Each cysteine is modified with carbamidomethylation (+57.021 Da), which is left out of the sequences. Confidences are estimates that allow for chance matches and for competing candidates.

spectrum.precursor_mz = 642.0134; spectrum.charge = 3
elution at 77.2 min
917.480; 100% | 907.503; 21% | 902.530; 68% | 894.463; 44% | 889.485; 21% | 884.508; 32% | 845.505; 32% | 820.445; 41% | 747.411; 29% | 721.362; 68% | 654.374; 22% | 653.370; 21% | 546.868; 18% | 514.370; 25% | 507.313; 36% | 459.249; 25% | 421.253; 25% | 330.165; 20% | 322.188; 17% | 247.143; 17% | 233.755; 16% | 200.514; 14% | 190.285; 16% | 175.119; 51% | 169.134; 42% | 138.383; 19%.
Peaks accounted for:
y1	175.119
y3	421.253
y6	721.362
y7	820.445
y8	917.480
y8^2	459.249
b7	747.411
b8	894.463
internal-FV	247.143
Candidate sequences:
1) GLADKVYFLPVNADFVR | 90%
Calculated mass: 1923.0254 Da; Precursor error: -3.7 ppm; Intensity explained: 48%; Cleavages seen: 7 of 16; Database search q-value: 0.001; From protein: Pyrimidine-specific carbamoyl phosphate synthase-aspartate carbamoyl transferase (ASPBRDRAFT_28713, A0A1L9UPP6)
Further peaks fit a co-eluting peptide: KFVFLGAGSIGTTEILLR (3+), giving y4 514.370, y7 845.505, y8 902.530, b9 907.503

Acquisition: This one is from Aspergillus brasiliensis CBS 101740. Recorded for this sample: strain: CBS 101740; material: conidia; treatment: untreated control; dose: 0 J/cm2. Digestion enzyme: trypsin. Instrument = Q Exactive HF.